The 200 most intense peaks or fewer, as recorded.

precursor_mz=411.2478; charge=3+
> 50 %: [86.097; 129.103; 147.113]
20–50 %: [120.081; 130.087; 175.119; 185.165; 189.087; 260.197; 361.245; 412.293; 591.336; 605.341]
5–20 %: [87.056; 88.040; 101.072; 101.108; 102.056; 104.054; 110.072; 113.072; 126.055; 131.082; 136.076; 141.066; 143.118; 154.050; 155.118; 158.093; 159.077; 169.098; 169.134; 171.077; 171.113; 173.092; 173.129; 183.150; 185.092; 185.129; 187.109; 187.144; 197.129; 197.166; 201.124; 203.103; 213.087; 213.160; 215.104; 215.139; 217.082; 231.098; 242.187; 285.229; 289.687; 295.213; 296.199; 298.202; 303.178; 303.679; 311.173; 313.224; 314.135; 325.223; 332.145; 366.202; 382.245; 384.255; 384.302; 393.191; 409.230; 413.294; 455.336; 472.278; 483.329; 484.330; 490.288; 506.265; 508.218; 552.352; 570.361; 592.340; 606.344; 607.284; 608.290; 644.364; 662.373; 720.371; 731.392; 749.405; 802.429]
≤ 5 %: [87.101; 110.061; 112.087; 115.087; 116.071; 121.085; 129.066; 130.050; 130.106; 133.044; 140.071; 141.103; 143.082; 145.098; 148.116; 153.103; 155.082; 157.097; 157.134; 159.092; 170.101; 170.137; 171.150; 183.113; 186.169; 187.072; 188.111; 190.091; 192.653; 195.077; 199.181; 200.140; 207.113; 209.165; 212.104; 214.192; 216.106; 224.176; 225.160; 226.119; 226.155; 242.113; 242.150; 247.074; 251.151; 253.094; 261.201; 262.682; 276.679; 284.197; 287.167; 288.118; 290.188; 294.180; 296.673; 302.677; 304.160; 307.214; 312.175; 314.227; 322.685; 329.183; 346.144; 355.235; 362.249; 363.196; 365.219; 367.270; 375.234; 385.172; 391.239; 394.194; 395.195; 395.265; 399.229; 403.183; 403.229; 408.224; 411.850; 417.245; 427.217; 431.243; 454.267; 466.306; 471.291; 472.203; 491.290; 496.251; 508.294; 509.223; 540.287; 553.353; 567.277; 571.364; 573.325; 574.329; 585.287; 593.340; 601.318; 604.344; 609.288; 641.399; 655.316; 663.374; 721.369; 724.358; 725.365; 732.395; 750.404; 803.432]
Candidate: KLAVASATETLK (near certain)
Calculated mass: 1230.7184 Da
Precursor error: +2.6 ppm
Share of listed intensity explained: 43%
Backbone bonds with an ion: 9 of 11
Neutral mass: 1230.722 Da
Residues the ladder does not order: K1-L2, V4-A5
Identified fragments: 86.097 Imm-L/I, 87.101 Imm-L/I isotope, 101.108 a1, 102.056 Imm-E, 129.103 y1-H2O, 130.087 y1-NH3, 130.106 y1-H2O isotope, 147.113 y1, 148.116 y1 isotope, 214.192 a2, 224.176 b2-H2O, 225.160 b2-NH3, 242.150 internal-AVA, 242.187 b2, 260.197 y2, 261.201 y2 isotope, 276.679 b6-H2O²⁺, 284.197 internal-LAV, 285.229 a3, 287.167 y5-H2O²⁺, 295.213 b3-H2O, 296.199 b3-NH3, 313.224 b3, 314.135 internal-TET-H2O, 314.227 b3 isotope, 322.685 y6-H2O²⁺, 329.183 internal-AVAS, 332.145 internal-TET, 355.235 internal-LAVA, 361.245 y3, 362.249 y3 isotope, 366.202 y7-H2O²⁺, 395.265 b4-NH3, 403.183 internal-ATET, 455.336 a5, 466.306 b5-NH3, 472.278 y4-H2O, 483.329 b5, 484.330 b5 isotope, 490.288 y4, 491.290 y4 isotope, 552.352 b6-H2O, 553.353 b6-H2O isotope, 570.361 b6, 571.364 b6 isotope, 573.325 y5-H2O, 574.329 y5-H2O isotope, 591.336 y5, 592.340 y5 isotope, 593.340 y5 2nd isotope, 641.399 b7, 644.364 y6-H2O, 662.373 y6, 663.374 y6 isotope, 731.392 y7-H2O, 732.395 y7-H2O isotope, 749.405 y7, 750.404 y7 isotope, 802.429 y8-H2O, 803.432 y8-H2O isotope

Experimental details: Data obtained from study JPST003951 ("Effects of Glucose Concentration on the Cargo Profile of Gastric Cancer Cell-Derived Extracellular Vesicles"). The biological material was derived from Mus musculus. Experimental condition: strain: GAN-KP gastric cancer cells; material: extracellular vesicles from conditioned medium. Cleaved with trypsin. Recorded on Q Exactive.